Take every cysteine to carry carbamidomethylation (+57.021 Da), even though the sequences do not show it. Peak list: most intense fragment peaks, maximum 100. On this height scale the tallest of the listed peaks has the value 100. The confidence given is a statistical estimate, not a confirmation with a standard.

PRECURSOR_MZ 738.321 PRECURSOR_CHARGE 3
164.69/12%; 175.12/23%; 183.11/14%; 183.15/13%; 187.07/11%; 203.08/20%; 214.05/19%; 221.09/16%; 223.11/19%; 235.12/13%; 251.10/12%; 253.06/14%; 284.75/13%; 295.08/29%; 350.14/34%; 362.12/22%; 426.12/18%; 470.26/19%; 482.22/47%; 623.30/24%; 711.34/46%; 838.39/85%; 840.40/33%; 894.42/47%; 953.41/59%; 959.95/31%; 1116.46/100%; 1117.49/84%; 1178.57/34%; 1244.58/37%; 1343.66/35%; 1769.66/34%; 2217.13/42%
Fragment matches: 175.12 is y1, 482.22 is y3, 838.39 is y7, 953.41 is y8, 1116.46 is y9, 1244.58 is y10, 1343.66 is y11, 894.42 is y16²⁺, 959.95 is y17²⁺, 295.08 is b2, 426.12 is b3, 362.12 is b3-CH4SO
Match: M(ox)M(ox)MTSGQAVKYDGALDCFR, high, 98%
Modified residues: oxidation on M1 and oxidation on M2
Molecular formula: C91H145N25O31S4
Monoisotopic mass: 2211.9421 Da
Cleavages seen: 9 of 18

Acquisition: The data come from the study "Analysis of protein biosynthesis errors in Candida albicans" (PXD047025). Sample species: Candida albicans. Recorded for this sample: strain: T0; genotype: wild type; material: cells; medium: YPD; time: exponential phase (OD 1.0-1.5). The peptides result from digestion with trypsin. Tandem mass spectra were obtained on Q Exactive.